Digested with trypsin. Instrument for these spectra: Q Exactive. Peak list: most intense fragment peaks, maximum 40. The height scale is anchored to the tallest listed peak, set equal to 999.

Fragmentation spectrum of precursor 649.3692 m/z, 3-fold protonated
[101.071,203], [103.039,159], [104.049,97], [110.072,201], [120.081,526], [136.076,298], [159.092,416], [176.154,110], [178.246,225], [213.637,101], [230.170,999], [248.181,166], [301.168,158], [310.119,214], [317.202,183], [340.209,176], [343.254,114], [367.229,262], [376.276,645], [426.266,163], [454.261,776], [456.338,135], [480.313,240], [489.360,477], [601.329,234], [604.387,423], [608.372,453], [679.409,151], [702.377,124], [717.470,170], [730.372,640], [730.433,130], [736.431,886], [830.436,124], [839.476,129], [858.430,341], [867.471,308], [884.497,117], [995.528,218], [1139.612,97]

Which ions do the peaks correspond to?
  101.07 imm(Q)
  110.07 imm(H)
  136.08 imm(Y)
  230.17 tag ion
  340.21 b4²⁺
  367.23 b1
  376.28 y1
  480.31 b2
  489.36 y2
  604.39 y3
  608.37 b3
  679.41 b4
  717.47 y4
  736.43 b5
  839.48 a6
  867.47 b6
  995.53 b7

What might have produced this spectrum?
[TMT6plex]-HLQAGMQAYIDIK[TMT6plex] (99%)

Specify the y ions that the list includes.
y1, y2, y3 and y4.

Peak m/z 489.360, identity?
m/z 489.360 is assigned as y2, that is, the last 2 residues (IK), charge 1+.

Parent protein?
Coagulation factor V (F5, P12259), residues 315 to 327.